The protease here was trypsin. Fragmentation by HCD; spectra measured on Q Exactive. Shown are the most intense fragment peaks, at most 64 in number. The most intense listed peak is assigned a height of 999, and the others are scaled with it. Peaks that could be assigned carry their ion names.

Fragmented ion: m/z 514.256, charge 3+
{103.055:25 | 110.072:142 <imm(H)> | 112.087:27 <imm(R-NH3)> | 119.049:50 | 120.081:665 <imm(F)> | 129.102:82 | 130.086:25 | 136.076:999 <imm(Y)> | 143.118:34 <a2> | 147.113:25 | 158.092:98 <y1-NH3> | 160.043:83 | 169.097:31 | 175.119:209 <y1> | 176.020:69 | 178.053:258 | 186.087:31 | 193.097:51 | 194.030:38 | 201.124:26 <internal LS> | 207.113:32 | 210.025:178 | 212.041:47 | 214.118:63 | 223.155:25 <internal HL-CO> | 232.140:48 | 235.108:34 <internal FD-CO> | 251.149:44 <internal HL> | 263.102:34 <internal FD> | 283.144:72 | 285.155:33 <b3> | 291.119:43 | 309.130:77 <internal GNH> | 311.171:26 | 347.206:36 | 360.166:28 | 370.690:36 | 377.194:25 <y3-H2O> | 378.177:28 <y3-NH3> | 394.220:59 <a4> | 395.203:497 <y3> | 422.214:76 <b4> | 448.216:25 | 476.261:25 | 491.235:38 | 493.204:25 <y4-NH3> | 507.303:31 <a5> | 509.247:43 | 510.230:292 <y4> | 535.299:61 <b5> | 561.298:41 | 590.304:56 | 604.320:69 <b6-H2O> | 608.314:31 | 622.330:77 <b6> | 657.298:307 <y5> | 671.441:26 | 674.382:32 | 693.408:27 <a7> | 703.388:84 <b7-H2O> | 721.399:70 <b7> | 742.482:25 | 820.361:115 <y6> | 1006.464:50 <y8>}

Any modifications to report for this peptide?
No, nothing to report.

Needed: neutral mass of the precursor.
Subtract 1.00728 from the m/z and multiply the result by 3: 1539.746 Da.

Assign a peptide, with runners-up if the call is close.
IGNHLSVYFDGYR
Confidence: firm, 99%
Close rivals: none

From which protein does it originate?
SCO-spondin (BOX15_Mlig000138g1, A0A267FNX5), residues 753 to 765 (other genes whose proteins hold it: 2).